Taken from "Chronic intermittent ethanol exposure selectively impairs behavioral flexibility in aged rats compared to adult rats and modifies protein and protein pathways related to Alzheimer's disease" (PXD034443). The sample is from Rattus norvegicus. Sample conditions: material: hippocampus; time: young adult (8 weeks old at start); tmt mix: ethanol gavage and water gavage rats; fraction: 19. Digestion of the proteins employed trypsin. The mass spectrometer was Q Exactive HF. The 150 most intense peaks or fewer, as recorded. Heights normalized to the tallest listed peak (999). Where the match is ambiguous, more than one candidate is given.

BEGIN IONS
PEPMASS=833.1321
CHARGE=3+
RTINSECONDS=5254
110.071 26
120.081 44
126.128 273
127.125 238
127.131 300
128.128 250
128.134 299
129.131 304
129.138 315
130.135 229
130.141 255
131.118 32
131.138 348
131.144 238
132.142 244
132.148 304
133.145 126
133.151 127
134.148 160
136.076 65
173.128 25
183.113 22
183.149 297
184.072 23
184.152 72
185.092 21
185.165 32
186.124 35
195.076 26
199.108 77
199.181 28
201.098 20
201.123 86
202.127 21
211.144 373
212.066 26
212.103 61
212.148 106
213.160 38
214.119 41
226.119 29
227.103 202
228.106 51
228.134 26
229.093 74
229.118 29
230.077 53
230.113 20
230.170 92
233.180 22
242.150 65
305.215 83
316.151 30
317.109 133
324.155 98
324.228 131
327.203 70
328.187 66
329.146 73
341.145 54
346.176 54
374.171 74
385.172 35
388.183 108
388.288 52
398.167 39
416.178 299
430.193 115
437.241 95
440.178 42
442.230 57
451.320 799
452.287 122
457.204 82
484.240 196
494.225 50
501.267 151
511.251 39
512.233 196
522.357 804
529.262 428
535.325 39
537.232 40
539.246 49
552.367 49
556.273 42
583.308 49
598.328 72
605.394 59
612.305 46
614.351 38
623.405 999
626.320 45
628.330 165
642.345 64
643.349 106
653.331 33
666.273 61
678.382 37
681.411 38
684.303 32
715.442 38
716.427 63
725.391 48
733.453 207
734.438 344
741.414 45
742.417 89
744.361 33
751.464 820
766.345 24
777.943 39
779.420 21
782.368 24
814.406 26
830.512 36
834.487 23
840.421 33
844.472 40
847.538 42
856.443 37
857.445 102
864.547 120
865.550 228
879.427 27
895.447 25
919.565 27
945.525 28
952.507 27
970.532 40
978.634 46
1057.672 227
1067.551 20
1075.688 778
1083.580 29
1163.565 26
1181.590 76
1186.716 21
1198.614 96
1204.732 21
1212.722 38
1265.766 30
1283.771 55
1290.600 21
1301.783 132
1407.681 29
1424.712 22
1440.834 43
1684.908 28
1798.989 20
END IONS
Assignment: ISDNVLVDINNPEPLIQTAK[TMTpro] (confident)
PTMs: a TMTpro tag on K20
Calculated mass: 2496.3760 Da
Precursor error: -0.6 ppm
Intensity explained: 72%
What each peak is:
m/z 451.320: y1
m/z 522.357: y2
m/z 623.405: y3
m/z 751.464: y4
m/z 864.547: y5
m/z 201.123: b2
m/z 316.151: b3
m/z 430.193: b4
m/z 529.262: b5
m/z 642.345: b6
m/z 741.414: b7
m/z 856.443: b8
m/z 605.394: y3-H2O
m/z 733.453: y4-H2O
m/z 734.438: y4-NH3
m/z 183.113: b2-H2O
m/z 511.251: b5-H2O
m/z 512.233: b5-NH3
m/z 952.507: b9-NH3
m/z 173.128: a2
m/z 501.267: a5
m/z 614.351: a6
m/z 183.149: internal-PL-CO
m/z 185.165: internal-VL-CO
m/z 186.124: internal-NV-CO
m/z 199.108: internal-PE-CO
m/z 201.098: internal-NN-CO
m/z 211.144: internal-PL
m/z 212.103: internal-NP
m/z 213.160: internal-VL
m/z 214.119: internal-NV
m/z 227.103: internal-PE
m/z 228.134: internal-IN
m/z 229.093: internal-NN
m/z 229.118: internal-DI
m/z 230.077: internal-DN
m/z 230.113: internal-QT
m/z 242.150: internal-IQ
m/z 317.109: internal-SDN
m/z 324.155: internal-PEP
m/z 324.228: internal-PLI
m/z 327.203: internal-NVL
m/z 328.187: internal-LVD
m/z 329.146: internal-DNV
m/z 341.145: internal-NPE
m/z 416.178: internal-SDNV
m/z 437.241: internal-PEPL
m/z 442.230: internal-DNVL
m/z 452.287: internal-PLIQ
m/z 457.204: internal-DINN
m/z 678.382: internal-PEPLIQ
m/z 305.215: tag ion
m/z 126.128: reporter ion
m/z 127.125: reporter ion
m/z 127.131: reporter ion
m/z 128.128: reporter ion
m/z 128.134: reporter ion
m/z 129.131: reporter ion
m/z 129.138: reporter ion
m/z 130.135: reporter ion
m/z 130.141: reporter ion
m/z 131.138: reporter ion
m/z 131.144: reporter ion
m/z 132.142: reporter ion
m/z 132.148: reporter ion
m/z 133.145: reporter ion
m/z 133.151: reporter ion
m/z 134.148: reporter ion
m/z 184.152: internal-PL-CO isotope
m/z 202.127: b2 isotope
m/z 212.148: internal-PL isotope
m/z 228.106: internal-PE isotope